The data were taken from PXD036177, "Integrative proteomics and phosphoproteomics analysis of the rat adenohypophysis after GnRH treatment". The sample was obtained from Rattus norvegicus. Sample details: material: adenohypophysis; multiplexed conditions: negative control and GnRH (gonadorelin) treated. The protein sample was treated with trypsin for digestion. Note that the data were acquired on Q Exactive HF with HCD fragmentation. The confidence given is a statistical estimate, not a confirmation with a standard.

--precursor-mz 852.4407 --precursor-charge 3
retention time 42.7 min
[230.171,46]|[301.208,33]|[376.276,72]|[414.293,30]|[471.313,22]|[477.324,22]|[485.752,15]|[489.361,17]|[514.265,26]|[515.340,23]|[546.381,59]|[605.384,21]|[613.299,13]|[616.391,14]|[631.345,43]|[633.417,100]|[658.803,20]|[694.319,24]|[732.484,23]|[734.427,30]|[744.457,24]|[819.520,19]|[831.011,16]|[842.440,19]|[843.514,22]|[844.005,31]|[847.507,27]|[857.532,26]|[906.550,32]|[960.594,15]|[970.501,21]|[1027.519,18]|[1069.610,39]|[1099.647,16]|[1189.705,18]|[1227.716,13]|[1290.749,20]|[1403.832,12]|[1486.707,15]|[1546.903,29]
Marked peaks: 376.276 y1 +K[TMT6plex]; 489.361 y2 +L; 546.381 y3 +G; 633.417 y4 +S; 732.484 y5 +V; 819.520 y6 +S; 906.550 y7 +S; 1069.610 y8 +Y; 471.313 b2 +[TMT6plex]-IQ; 631.345 b3 +C[Carbamidomethyl]; 842.440 b5 +PN; 970.501 b6 +Q; 1027.519 b7 +G; 1486.707 b11; 616.391 y4-NH3; 230.171 whole tag
Candidates, best first: {"[TMT6plex]-IQC[Carbamidomethyl]PNQGC[Carbamidomethyl]EAVYSSVSGLK[TMT6plex]": 0.99}
Modifications: a TMT 6/10/11-plex tag on the N-terminus, carbamidomethylation on C3, carbamidomethylation on C8 and a TMT 6/10/11-plex tag on K19 | Molecular formula: C103[13C]8H181N27[15N]2O35S2 | Matched intensity: 52% | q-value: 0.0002 | Protein match: Zinc finger protein 512 (Zfp512, A0A8I6A0X6) | Protein's organism: Rattus norvegicus | Observed mass: 2554.300 Da | Order not shown by the fragments: I1-Q2, P4-N5, C8-V11
Apparently also in the isolation window: [TMT6plex]-ALTTQLIEQTK[TMT6plex], charge 2, m/z 852.52; its peaks: 414.293 b2; 477.324 y2; 515.340 b3; 605.384 y3; 734.427 y4; 847.507 y5; 857.532 b6; 960.594 y6; 1189.705 y8; 1227.716 b9; 1290.749 y9; 1403.832 y10